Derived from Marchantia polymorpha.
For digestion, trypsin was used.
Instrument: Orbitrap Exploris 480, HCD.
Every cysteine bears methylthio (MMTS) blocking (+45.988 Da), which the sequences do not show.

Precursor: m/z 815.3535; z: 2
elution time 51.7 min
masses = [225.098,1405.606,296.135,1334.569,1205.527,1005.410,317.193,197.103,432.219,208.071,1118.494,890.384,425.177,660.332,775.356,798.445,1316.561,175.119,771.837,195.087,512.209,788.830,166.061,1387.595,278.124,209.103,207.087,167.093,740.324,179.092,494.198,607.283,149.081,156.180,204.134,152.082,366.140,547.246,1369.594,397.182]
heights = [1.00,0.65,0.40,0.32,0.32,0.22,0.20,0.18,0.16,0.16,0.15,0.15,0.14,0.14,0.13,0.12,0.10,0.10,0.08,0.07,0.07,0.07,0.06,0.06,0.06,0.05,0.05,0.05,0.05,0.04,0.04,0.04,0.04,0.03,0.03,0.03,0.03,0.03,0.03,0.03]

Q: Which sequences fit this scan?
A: SHAESLDDDLDDAAR
Estimated confidence: 99%

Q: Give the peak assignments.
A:
175.119: y1
317.193: y3
432.219: y4
547.246: y5
660.332: y6
775.356: y7
890.384: y8
1005.410: y9
1118.494: y10
1205.527: y11
1334.569: y12
1405.606: y13
771.837: y14(2+)
225.098: b2
296.135: b3
425.177: b4
512.209: b5
740.324: b7
1316.561: y12-18
1387.595: y13-18
207.087: b2-18
278.124: b3-18
494.198: b5-18
607.283: b6-18
197.103: a2
397.182: a4
209.103: int. HA

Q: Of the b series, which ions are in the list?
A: b2, b3, b4, b5 and b7.

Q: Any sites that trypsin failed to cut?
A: No site was missed.

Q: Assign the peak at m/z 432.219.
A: The peak at m/z 432.219 comes from y4, that is, the last 4 residues (DAAR), charge 1+.